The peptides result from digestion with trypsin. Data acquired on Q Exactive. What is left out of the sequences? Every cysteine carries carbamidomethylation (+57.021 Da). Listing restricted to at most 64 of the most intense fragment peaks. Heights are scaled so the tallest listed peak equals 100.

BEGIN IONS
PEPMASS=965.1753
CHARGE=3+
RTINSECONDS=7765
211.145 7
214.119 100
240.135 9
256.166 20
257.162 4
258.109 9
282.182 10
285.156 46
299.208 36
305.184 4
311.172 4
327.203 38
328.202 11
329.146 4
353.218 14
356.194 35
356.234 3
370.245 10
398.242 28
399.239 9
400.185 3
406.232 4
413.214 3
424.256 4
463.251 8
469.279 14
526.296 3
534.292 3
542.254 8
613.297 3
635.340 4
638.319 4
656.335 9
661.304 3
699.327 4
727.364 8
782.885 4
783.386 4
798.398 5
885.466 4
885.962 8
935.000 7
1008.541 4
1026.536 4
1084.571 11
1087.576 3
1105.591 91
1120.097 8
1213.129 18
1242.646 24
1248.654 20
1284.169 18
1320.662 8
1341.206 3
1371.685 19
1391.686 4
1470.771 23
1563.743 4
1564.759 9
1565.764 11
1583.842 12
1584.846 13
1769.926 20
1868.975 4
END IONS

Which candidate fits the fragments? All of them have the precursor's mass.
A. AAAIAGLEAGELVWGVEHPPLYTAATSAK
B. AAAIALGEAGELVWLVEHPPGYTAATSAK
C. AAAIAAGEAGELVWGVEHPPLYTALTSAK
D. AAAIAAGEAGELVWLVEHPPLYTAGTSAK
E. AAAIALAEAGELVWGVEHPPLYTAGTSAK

D, namely AAAIAAGEAGELVWLVEHPPLYTAGTSAK.

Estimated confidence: 99%
Fragment annotation: PL internal 211.145 | b3 214.119 | AAI internal 256.166 | AGE internal 258.109 | a4 299.208 | y3 305.184 | b4 327.203 | AAGE internal 329.146 | a5 370.245 | b5 398.242 | LVW internal 399.239 | y4 406.232 | y5 463.251 | b6 469.279 | b7 526.296 | y6 534.292 | y7 635.340 | y14-NH3^2 727.364 | b10 783.386 | y8 798.398 | y16^2 885.466 | b18-H2O^2 885.962 | y17^2 935.000 | y10 1008.541 | y20^2 1084.571 | y11-H2O 1087.576 | y11 1105.591 | y21^2 1120.097 | y23^2 1213.129 | y12 1242.646 | y24^2 1248.654 | y25^2 1284.169 | y13 1371.685 | y14 1470.771 | y15 1583.842 | y15 isotope 1584.846 | y16 1769.926 | y17 1868.975